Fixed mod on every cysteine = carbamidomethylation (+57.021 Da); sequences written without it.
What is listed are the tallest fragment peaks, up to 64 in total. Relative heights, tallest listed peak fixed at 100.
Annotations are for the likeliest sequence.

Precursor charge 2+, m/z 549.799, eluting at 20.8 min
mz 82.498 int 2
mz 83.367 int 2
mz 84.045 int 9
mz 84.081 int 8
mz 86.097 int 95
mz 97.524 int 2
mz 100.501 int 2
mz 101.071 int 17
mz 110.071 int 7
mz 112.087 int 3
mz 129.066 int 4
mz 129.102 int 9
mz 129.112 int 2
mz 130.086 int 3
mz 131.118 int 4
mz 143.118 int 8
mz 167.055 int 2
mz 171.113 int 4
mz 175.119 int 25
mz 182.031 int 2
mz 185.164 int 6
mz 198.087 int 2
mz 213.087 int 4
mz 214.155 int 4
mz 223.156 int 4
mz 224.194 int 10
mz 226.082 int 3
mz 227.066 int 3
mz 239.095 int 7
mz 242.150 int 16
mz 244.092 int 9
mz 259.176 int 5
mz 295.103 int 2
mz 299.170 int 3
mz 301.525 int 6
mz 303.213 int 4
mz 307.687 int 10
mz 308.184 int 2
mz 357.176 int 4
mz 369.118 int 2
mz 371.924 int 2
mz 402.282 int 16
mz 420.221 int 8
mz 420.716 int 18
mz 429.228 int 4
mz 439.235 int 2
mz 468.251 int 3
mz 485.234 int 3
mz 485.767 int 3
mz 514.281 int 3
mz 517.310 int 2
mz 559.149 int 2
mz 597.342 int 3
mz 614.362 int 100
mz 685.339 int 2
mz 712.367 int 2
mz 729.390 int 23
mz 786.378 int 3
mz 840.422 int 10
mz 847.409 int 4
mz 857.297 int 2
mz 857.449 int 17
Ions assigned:
y1: 175.119
y2: 303.213
y3: 402.282
y4: 517.310
y5: 614.362
y5++: 307.687
y6: 729.390
y7: 857.449
y7++: 429.228
y8++: 485.767
y9++: 514.281
b2: 129.066
b3: 242.150
b5: 485.234
y5-NH3: 597.342
y5-NH3++: 299.170
y6-NH3: 712.367
y7-NH3: 840.422
y7-H2O++: 420.221
y7-NH3++: 420.716
a2: 101.071
a3: 214.155
internal GI-CO: 143.118
internal GI: 171.113
internal DP: 213.087
internal QD: 244.092
internal IQD: 357.176
imm Q-NH3: 84.045
imm K-NH3: 84.081
imm L/I: 86.097
imm R-NH3: 112.087
imm R: 129.112
Candidate peptides:
1. AGIQDPDVKR, probability 99%
Modifications: none
Formula: C46H79N15O16
Monoisotopic mass: 1097.5829 Da
Explained intensity: 80%
Cleavages seen: 9 of 9
Protein: Aminoacyltransferase (OGH68_18515, A0ABY6I980)
Species: Streptomyces peucetius
Order not fixed by the main ion series: none

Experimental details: Source species: Streptomyces peucetius subsp. caesius. The proteins underwent trypsin digestion. The mass spectrometer used was Q Exactive HF, with HCD as the fragmentation method.